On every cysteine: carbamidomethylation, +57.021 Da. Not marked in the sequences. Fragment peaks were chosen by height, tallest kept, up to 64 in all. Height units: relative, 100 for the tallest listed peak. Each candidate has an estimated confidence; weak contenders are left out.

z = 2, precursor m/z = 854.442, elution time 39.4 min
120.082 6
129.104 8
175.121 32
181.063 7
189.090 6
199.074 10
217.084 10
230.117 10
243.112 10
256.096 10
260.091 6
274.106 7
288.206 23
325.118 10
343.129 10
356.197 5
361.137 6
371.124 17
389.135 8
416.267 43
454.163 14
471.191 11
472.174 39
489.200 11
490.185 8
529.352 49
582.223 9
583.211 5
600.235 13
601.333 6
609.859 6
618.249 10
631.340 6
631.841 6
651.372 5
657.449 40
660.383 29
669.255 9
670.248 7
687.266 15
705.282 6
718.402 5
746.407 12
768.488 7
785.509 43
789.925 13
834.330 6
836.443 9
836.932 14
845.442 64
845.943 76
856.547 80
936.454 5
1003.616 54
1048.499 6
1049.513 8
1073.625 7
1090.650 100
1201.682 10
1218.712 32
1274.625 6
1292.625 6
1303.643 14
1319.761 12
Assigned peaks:
- y1, 175.121
- y2, 288.206
- y3, 416.267
- y4, 529.352
- y5, 657.449
- y6, 785.509
- y7, 856.547
- y8, 1003.616
- y9, 1090.650
- y10, 1218.712
- y10^2+, 609.859
- y11, 1319.761
- y11^2+, 660.383
- y13^2+, 746.407
- y14^2+, 789.925
- b2, 217.084
- b3, 274.106
- b4, 389.135
- b5, 490.185
- b6, 618.249
- b7, 705.282
- b12, 1292.625
- y6-17, 768.488
- y9-17, 1073.625
- y10-17, 1201.682
- y11-18^2+, 651.372
- b2-18, 199.074
- b3-18, 256.096
- b4-18, 371.124
- b5-18, 472.174
- b6-18, 600.235
- b7-18, 687.266
- b8-18, 834.330
- b12-18, 1274.625
- a2, 189.090
- parent-18^2+, 845.442
- internal-TQ, 230.117
- internal-SGD, 260.091
- imm F, 120.082
- parent-18^2+ M+1, 845.943
Peptide: ESGDTQSFAQKLQLR - secure, 99%
PTMs: none | Formula: C72H118N22O26 | Explained intensity: 82% | Backbone bonds with an ion: 14 of 14

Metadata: Taxonomy: Homo sapiens. Protease: trypsin. Fragmentation method: HCD.